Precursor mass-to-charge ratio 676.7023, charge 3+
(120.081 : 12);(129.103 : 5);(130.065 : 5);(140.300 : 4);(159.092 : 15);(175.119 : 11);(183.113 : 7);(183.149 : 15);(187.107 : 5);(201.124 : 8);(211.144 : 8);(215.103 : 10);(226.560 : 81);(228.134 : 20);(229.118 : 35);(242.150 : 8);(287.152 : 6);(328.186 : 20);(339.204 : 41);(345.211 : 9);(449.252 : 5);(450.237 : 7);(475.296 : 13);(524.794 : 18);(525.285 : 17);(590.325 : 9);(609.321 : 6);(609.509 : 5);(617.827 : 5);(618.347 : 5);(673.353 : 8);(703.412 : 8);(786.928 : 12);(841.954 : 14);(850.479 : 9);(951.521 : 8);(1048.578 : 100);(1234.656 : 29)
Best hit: IDVQPLQWPTFLDATKR [99%]
Modifications: none
Calculated monoisotopic mass: 2027.0840 Da
Intensity explained: 75%
Cleavages seen: 11 of 16
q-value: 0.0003
Protein: ABC-type dipeptide transport system, periplasmic component (Ferpe_0761, H9UBI5)
Protein positions: 474-490
Taxon: Fervidobacterium pennivorans
Residues whose order the peaks leave open: I1-D2, P5-Q7, A14-K16
Fragment matches:
120.081 → imm. F
159.092 → imm. W
175.119 → y1
183.149 → int. PL-28
187.107 → int. DV-28
201.124 → a2
211.144 → int. PL
215.103 → int. DV
228.134 → int. VQ
229.118 → b2
242.150 → int. LQ
287.152 → y5-17^2+
328.186 → b3
339.204 → int. QPL
475.296 → y4
524.794 → y9^2+
590.325 → y5
609.321 → y10-17^2+
617.827 → y10^2+
673.353 → y11-17^2+
703.412 → y6
786.928 → y13^2+
841.954 → y14-18^2+
850.479 → y7
951.521 → y8
1048.578 → y9
1234.656 → y10

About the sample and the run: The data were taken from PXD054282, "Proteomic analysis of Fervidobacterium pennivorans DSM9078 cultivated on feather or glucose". Sample species: Fervidobacterium pennivorans DSM 9078. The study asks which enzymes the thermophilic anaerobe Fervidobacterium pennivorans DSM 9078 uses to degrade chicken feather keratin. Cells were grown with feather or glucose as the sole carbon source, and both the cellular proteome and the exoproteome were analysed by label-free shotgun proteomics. Recorded for this sample: strain: DSM 9078; genome: CP003260. Digestion of the proteins employed trypsin. Instrument used: Orbitrap Exploris 480.